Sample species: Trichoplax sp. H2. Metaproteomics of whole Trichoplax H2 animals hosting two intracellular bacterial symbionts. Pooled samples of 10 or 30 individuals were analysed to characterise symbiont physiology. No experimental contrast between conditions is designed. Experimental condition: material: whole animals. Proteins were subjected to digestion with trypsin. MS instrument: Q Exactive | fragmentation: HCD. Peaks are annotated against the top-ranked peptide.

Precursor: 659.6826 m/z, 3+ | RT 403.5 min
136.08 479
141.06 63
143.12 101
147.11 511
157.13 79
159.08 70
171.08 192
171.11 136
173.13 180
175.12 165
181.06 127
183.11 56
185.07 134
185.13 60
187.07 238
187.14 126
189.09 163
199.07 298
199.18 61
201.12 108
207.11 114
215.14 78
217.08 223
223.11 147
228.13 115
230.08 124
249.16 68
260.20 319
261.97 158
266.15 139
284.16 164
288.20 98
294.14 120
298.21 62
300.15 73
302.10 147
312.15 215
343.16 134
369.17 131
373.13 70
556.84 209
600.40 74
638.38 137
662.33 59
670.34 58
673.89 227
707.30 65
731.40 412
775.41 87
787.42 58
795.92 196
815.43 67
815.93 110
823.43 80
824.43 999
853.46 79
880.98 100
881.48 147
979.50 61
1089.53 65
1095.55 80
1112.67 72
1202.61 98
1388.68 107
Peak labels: 147.11 y1, 260.20 y2, 187.14 y3++, 600.40 y6, 1112.67 y11, 556.84 y11++, 638.38 y12++, 673.89 y13++, 731.40 y14++, 795.92 y15++, 824.43 y16++, 880.98 y17++, 217.08 b2, 787.42 y15-NH3++, 815.43 y16-H2O++, 199.07 b2-H2O, 312.15 b3-H2O, 369.17 b4-H2O, 189.09 a2, 143.12 int. IG-CO, 157.13 int. AL-CO, 159.08 int. GE-CO, 171.11 int. IG, 173.13 int. SI-CO, 183.11 int. SI-H2O, 185.13 int. AL, 187.07 int. GE, 201.12 int. SI, 228.13 int. GVA, 298.21 int. ALI, 300.15 int. IGE, 302.10 int. GED, 343.16 int. DGVA, 373.13 int. GEDA, 136.08 immonium Y, 815.93 y16-H2O++ isotope, 881.48 y17++ isotope
Call: ESIGEDAYGALRDGVALIK
Confidence: 0.99
Modifications: none
Formula: C86H141N23O30
Monoisotopic mass: 1976.0215 Da
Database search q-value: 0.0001
Protein: Calponin-homology (CH) domain-containing protein (TRIADDRAFT_59599, B3S5F7)
Protein positions: 40-58
Residues whose order the peaks leave open: E1-S2, G9-D13, G14-A16